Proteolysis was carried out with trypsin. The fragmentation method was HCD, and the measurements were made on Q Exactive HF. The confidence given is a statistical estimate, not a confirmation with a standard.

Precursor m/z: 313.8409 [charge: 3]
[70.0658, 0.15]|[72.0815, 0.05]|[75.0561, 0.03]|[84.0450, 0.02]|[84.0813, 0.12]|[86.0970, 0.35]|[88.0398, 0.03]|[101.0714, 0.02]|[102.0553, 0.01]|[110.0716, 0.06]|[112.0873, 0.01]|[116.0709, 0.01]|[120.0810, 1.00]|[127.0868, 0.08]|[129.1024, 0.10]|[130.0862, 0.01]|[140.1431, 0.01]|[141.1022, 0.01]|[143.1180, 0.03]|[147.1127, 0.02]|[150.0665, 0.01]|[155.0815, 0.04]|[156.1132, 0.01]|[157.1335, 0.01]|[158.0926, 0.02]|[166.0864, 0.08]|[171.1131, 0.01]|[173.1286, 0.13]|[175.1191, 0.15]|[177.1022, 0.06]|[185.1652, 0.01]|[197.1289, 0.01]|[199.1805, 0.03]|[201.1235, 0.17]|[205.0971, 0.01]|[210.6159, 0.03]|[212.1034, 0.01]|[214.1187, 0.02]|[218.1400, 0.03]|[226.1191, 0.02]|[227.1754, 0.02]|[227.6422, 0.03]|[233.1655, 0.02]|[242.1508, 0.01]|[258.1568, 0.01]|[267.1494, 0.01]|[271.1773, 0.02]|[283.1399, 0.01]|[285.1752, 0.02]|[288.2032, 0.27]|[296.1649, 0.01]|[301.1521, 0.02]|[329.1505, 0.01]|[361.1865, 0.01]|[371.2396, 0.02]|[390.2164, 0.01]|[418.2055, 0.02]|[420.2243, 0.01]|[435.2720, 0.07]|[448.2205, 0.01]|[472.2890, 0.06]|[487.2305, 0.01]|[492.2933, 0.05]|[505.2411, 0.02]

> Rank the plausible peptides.
DKGFGFIR - 99%

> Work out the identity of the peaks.
175.1191: y1 +R, 288.2032: y2 +I, 435.2720: y3 +F, 218.1400: y3 2+, 492.2933: y4 +G, 301.1521: b3 +DKG, 448.2205: b4 +F, 505.2411: b5 +G, 158.0926: y1-NH3, 271.1773: y2-NH3, 226.1191: b2-H2O, 283.1399: b3-H2O, 487.2305: b5-H2O, 88.0398: a1, 420.2243: a4, 177.1022: GF-CO internal, 205.0971: GF internal, 390.2164: KGFG internal, 84.0813: imm(K-NH3), 86.0970: imm(L/I), 112.0873: imm(R-NH3), 120.0810: imm(F)